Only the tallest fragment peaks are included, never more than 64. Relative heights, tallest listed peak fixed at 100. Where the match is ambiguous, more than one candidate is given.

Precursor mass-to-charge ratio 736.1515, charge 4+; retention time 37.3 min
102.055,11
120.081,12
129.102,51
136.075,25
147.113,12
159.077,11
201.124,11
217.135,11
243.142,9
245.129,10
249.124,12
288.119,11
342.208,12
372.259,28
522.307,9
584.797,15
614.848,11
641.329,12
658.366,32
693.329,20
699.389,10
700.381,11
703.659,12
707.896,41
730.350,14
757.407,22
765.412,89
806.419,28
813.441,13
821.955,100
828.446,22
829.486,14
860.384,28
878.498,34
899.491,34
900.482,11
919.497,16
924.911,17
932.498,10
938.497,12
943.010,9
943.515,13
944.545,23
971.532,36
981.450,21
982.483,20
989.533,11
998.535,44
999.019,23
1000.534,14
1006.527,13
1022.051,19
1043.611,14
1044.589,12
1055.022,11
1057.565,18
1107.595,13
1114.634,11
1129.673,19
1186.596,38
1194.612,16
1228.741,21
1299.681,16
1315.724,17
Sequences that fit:
* LKIDETGAATGEIIDVSNAVDDLTKPKK (0.99)
Chemical formula: C127H217N33O46; Calculated mass: 2940.5655 Da; Intensity explained: 62%; Backbone bonds with an ion: 18 of 27; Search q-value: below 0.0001; Species: Cellulophaga lytica; Neutral mass: 2940.577 Da; Stretches of unproven order: K2-T6, D21-K25, P26-K27
Labelled peaks:
147.113	y1
372.259	y3
944.545	y8
1043.611	y9
522.307	y9++
1114.634	y10
614.848	y11++
1315.724	y12
658.366	y12++
707.896	y13++
765.412	y14++
821.955	y15++
878.498	y16++
943.010	y17++
971.532	y18++
1022.051	y19++
943.515	y27+++
700.381	b6
757.407	b7
828.446	b8
899.491	b9
1000.534	b10
1057.565	b11
1186.596	b12
1299.681	b13
932.498	b27+++
129.102	y1-H2O
699.389	y13-NH3++
813.441	y15-NH3++
584.797	b12-H2O++
641.329	b13-H2O++
159.077	int(TG)
288.119	int(ETG)
102.055	immonium E

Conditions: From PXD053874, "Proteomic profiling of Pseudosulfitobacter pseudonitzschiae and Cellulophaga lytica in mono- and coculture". The study's record names Cellulophaga lytica and Pseudosulfitobacter pseudonitzschiae. Conditions of this sample: material: cells from agar colonies; medium: RMAR agar (1.2% agar). Enzyme used for proteolysis: trypsin. Tandem mass spectra were obtained on Orbitrap Exploris 480 by means of HCD fragmentation.